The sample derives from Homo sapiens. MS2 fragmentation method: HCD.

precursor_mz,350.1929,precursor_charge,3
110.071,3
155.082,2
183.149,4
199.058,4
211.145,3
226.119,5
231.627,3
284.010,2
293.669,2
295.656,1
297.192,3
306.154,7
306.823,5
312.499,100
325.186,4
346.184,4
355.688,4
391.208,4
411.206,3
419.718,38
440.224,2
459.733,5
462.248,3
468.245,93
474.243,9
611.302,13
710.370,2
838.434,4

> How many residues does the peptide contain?
10 residues long.

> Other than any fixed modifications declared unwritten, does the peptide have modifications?
No modification to report.

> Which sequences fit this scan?
LPGAVHQNGR (confidence 99%)

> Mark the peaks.
immonium H = 110.071, PG internal = 155.082, a2+ = 183.149, b2+ = 211.145, PGA internal = 226.119, y5++ = 306.154, y9+++ = 312.499, PGAV internal = 325.186, y3+ = 346.184, y6++ = 355.688, y7++ = 391.208, y8-NH3++ = 411.206, y8++ = 419.718, y9-NH3++ = 459.733, PGAVH internal = 462.248, y9++ = 468.245, y4+ = 474.243, y5+ = 611.302, y6+ = 710.370, y8+ = 838.434